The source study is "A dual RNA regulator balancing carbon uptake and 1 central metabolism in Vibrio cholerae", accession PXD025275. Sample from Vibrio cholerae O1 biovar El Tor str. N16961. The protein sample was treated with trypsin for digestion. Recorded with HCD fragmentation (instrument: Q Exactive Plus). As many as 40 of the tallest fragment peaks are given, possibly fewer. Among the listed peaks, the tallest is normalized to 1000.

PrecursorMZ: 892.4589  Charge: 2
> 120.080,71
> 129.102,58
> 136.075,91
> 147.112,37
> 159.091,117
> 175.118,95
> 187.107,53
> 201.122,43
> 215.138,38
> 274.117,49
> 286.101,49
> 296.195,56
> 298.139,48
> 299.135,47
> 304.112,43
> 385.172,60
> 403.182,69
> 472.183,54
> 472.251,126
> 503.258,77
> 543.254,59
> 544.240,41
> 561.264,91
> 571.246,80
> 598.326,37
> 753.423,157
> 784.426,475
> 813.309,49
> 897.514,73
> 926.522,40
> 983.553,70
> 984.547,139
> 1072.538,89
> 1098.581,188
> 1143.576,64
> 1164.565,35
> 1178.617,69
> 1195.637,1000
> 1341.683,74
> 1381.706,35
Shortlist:
#1 VSESWPNSLPAINVDR, 90%
Mods: none; Elemental formula: C78H122N22O26; Backbone bonds with an ion: 9 of 15; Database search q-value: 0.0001; Protein match: Peptidoglycan binding protein CsiV (VC_1887, Q9KQW1); Position in protein: 50-65; Species: Vibrio cholerae; Observed mass: 1782.903 Da; Residues the ladder does not order: V1-S2, E3-S4, P10-I12, N13-D15
Ions assigned:
> 120.080,71 = ?
> 129.102,58 = ?
> 136.075,91 = ?
> 147.112,37 = ?
> 159.091,117 = imm. W
> 175.118,95 = y1
> 187.107,53 = b2
> 201.122,43 = internal SL
> 215.138,38 = ?
> 274.117,49 = internal SW
> 286.101,49 = internal SES-H2O
> 296.195,56 = ?
> 298.139,48 = b3-H2O
> 299.135,47 = internal PNS
> 304.112,43 = internal SES
> 385.172,60 = b4-H2O
> 403.182,69 = b4
> 472.183,54 = ?
> 472.251,126 = ?
> 503.258,77 = y4
> 543.254,59 = ?
> 544.240,41 = ?
> 561.264,91 = ?
> 571.246,80 = b5-H2O
> 598.326,37 = y11^2+
> 753.423,157 = ?
> 784.426,475 = y7
> 813.309,49 = ?
> 897.514,73 = y8
> 926.522,40 = ?
> 983.553,70 = ?
> 984.547,139 = y9
> 1072.538,89 = ?
> 1098.581,188 = y10
> 1143.576,64 = ?
> 1164.565,35 = ?
> 1178.617,69 = y11-NH3
> 1195.637,1000 = y11
> 1341.683,74 = ?
> 1381.706,35 = y12